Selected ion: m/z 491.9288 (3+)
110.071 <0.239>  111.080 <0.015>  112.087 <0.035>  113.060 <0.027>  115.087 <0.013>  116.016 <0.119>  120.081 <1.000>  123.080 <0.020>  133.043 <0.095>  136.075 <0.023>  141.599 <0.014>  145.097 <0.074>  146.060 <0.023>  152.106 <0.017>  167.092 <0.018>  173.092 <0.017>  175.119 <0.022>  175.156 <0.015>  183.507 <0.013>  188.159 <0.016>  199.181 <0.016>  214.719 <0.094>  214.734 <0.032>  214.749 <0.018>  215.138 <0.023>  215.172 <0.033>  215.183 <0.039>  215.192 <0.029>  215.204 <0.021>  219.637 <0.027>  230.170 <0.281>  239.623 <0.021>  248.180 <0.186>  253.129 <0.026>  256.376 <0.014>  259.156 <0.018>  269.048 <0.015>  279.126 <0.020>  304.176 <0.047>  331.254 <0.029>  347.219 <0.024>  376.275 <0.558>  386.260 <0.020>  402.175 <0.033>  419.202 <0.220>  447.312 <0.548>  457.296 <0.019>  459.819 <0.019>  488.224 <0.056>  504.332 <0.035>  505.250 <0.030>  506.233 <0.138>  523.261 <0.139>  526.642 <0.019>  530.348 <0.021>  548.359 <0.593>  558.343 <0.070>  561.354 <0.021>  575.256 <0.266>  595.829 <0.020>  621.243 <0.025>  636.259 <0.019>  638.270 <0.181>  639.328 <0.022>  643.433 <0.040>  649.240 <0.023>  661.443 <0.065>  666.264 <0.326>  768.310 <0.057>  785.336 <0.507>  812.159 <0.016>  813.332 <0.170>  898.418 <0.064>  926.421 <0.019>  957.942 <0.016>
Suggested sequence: RFDSC(cam)FLTAK(tmt), almost certain
Modifications: carbamidomethylation on C5 and a TMT 6/10/11-plex tag on K10 | Theoretical neutral mass: 1472.7649 Da | Share of listed intensity explained: 71% | Stretches of unproven order: R1-F2
Annotated peaks: 120.081 [imm F]; 548.359 [y(3)+]; 376.275 [y(1)+]; 447.312 [y(2)+]; 785.336 [a(6)+]; 666.264 [b(5)+]; 230.170 [tag ion]; 419.202 [b(3)+]; 638.270 [a(5)+]; 813.332 [b(6)+]; 506.233 [b(4)+]; 133.043 [imm C(cam)]; 145.097 [int. TA-CO]; 661.443 [y(4)+]; 898.418 [a(7)+]; 488.224 [b(4)-H2O+]; 304.176 [b(2)+]; 643.433 [y(4)-H2O+]; 112.087 [imm R-NH3]; 402.175 [b(3)-NH3+]; 215.138 [int. LT]; 649.240 [b(5)-NH3+]; 530.348 [y(3)-H2O+]; 926.421 [b(7)+]; 173.092 [int. TA]

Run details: Proteolysis: trypsin.